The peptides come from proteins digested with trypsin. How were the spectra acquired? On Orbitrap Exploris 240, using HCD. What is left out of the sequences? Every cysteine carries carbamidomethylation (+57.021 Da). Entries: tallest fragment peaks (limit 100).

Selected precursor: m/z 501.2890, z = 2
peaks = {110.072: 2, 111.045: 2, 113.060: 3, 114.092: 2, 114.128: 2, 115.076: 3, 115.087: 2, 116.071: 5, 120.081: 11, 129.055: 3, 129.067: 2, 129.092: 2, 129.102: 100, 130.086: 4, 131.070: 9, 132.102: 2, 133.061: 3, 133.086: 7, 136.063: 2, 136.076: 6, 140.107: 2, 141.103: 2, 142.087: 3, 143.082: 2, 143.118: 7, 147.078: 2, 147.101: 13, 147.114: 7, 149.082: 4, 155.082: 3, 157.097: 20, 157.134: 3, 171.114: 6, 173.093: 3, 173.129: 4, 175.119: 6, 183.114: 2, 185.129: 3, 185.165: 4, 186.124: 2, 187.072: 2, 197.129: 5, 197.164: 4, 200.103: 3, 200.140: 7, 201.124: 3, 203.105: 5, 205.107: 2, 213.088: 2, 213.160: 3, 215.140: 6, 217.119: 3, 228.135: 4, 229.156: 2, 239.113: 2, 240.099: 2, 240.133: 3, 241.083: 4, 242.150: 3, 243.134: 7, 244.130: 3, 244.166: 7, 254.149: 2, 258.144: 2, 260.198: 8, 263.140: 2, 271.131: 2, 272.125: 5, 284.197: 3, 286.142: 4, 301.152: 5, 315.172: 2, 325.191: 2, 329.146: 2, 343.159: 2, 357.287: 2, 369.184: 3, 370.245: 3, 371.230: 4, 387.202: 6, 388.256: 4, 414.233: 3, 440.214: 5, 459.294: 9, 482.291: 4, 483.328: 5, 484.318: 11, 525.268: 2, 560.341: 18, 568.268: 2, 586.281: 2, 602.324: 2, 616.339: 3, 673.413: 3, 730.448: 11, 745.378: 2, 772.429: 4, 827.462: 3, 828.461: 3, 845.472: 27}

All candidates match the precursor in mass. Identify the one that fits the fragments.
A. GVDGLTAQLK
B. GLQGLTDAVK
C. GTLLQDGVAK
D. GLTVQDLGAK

A, namely GVDGLTAQLK. Matches among the b and y ions: 10 for A, 2 for B, 1 for C and 4 for D.

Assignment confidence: 90%
Fragment ions: 129.102 = a2 | 130.086 = y1-17 | 143.118 = internal-GL-28 | 147.114 = y1 | 155.082 = internal-TA-18 | 157.097 = b2 | 171.114 = internal-GL | 173.093 = internal-TA | 197.129 = internal-LT-18 | 200.103 = internal-AQ | 215.140 = internal-LT | 242.150 = internal-QL | 244.130 = a3 | 260.198 = y2 | 272.125 = b3 | 286.142 = internal-DGL | 301.152 = a4 | 329.146 = b4 | 370.245 = y3-18 | 371.230 = y3-17 | 388.256 = y3 | 414.233 = y8-18^2 | 459.294 = y4 | 525.268 = b6-18 | 560.341 = y5 | 730.448 = y7 | 827.462 = y8-18 | 845.472 = y8